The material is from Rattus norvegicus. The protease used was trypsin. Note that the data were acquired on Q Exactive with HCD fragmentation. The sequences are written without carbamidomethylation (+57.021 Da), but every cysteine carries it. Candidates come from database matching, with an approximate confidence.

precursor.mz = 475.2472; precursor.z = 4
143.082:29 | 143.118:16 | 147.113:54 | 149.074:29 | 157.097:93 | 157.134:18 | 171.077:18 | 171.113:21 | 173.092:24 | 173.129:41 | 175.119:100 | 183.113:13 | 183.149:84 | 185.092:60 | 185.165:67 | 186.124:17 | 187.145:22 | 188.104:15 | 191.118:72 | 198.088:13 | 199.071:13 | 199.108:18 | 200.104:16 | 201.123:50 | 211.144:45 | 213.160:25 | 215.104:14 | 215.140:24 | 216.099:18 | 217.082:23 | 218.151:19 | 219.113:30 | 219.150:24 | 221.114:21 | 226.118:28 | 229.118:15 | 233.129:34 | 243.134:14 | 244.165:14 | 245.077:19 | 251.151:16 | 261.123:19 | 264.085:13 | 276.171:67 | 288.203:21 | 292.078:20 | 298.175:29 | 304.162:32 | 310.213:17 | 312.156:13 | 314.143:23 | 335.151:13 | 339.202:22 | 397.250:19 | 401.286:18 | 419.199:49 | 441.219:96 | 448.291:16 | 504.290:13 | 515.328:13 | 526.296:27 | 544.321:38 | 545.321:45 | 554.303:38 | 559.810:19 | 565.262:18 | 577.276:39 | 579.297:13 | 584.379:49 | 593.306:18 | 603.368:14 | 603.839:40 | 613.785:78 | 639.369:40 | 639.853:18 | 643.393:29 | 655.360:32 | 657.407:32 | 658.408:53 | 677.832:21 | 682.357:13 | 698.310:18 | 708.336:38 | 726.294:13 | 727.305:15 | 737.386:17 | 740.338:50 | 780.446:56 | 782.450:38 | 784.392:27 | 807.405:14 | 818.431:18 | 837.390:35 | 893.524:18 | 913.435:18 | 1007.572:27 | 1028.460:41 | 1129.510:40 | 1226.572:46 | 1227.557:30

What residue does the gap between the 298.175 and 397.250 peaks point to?
The peaks are 99.075 apart, matching valine (V) with residue mass 99.068.

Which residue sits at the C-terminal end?
Arginine (R).

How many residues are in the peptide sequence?
Residue count: 16.

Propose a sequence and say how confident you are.
* SPIVFKPTDEETIHER - 99%

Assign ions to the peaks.
a(2) 157.097 | y(1) 175.119 | b(2) 185.092 | y(3)++ 221.114 | b(3) 298.175 | y(2) 304.162 | int. PIV 310.213 | b(4) 397.250 | y(3) 441.219 | b(5)-H2O 526.296 | b(5) 544.321 | y(4) 554.303 | y(9)++ 565.262 | y(10)++ 613.785 | y(5) 655.360 | y(11)++ 677.832 | y(6) 784.392 | y(7) 913.435 | y(8) 1028.460 | y(9) 1129.510 | y(10) 1226.572
Likely co-fragmented peptide: FAAQNLHQNLIR/3 at m/z 475.60, with b(2) 219.113 | y(2) 288.203 | y(3) 401.286 | y(4) 515.328 | y(5) 643.393 | y(6) 780.446 | y(8) 1007.572